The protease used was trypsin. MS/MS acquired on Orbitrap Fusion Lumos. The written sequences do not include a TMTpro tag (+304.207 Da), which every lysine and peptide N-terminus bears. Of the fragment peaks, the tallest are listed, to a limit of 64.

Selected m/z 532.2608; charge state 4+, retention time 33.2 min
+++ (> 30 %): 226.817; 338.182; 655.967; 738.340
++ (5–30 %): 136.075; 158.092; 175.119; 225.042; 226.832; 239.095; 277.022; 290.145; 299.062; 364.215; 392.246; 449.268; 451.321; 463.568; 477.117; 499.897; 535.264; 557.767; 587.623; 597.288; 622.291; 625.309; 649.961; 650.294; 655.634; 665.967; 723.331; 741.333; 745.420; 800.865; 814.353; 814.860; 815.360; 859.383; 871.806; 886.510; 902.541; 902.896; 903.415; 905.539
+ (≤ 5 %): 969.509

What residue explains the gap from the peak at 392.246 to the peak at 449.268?
The distance between the peaks is 57.022, which fits the residue mass of glycine (G), 57.021.

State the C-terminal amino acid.
Residue: arginine (R).

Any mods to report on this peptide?
Nope.

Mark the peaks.
175.119 [y1 +R]; 338.182 [y2 +Y]; 738.340 [y6]; 557.767 [y9^2 +GYR]; 622.291 [y10^2 +E]; 392.246 [b1 +S]; 449.268 [b2 +G]; 535.264 [b7^2]; 463.568 [b9^3 +YR]; 158.092 [y1-17]; 859.383 [y14-17^2]; 136.075 [immonium Y]

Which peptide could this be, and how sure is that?
1. SGYRDEGYRPSSEYR	99%